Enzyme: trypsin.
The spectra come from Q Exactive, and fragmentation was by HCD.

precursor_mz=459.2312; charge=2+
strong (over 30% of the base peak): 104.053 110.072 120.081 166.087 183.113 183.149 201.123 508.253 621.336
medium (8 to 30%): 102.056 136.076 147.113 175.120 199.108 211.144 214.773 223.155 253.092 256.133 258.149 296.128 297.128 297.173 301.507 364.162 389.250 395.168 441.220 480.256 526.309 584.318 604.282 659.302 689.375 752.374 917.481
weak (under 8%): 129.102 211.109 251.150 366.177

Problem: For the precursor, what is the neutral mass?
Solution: 916.448 Da, found by subtracting 1.00728 from the m/z and multiplying the difference by 2.

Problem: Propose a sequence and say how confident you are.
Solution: AAHDLLMF
Estimated probability: 95%

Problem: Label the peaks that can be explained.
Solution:
166.087 → y_1
297.128 → y_2
395.168 → b_4
508.253 → b_5
621.336 → b_6
752.374 → b_7
480.256 → a_5
253.092 → internal HD
366.177 → internal HDL
104.053 → imm. M
110.072 → imm. H
120.081 → imm. F

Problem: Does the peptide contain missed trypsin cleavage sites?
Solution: None were missed.

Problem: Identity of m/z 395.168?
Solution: m/z 395.168 = b_4; the first 4 residues (AAHD), charge 1+.

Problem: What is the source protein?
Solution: Multidrug resistance-associated protein 1 (ABCC1, Q5F364, Gallus gallus), residues 332 to 339.